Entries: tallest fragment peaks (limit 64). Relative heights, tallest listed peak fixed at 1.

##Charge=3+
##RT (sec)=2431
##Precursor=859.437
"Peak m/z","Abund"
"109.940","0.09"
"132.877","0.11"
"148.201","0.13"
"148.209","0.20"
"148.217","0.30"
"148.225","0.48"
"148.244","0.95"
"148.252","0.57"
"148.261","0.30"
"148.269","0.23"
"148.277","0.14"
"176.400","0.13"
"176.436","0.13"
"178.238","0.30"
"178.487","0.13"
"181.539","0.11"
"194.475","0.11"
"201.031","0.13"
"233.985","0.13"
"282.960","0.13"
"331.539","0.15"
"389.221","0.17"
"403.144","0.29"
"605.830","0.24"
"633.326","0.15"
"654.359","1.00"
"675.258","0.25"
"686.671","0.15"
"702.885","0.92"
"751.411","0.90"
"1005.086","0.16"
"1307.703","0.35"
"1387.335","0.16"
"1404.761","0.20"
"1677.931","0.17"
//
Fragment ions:
ion	m/z
y8²⁺	605.83
y9 +P	1307.70
y9²⁺	654.36
y10 +P	1404.76
y10²⁺	702.89
y11²⁺ +P	751.41
b4	403.14
b7 +SQG	675.26
int. PPPP	389.22
Suggested sequence: [+42.0106]-SSDASQGVVTTPPPPSMPHK[+229.1629]ER
Assignment confidence: very likely
Elemental formula: C107[13C]4H179N30[15N]O37S
Calculated monoisotopic mass: 2575.2903 Da
Bonds covered: 6 of 21
Species: Felis catus
Stretches of unproven order: S1-A4, S5-G7, V8-T11, P15-R22

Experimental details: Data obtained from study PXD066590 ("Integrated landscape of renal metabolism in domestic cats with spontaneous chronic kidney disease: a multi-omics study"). The sample was obtained from Felis catus. Recorded for this sample: material: kidney medulla. Peptides were generated by digestion with trypsin. The peptides were measured on Orbitrap Fusion Lumos.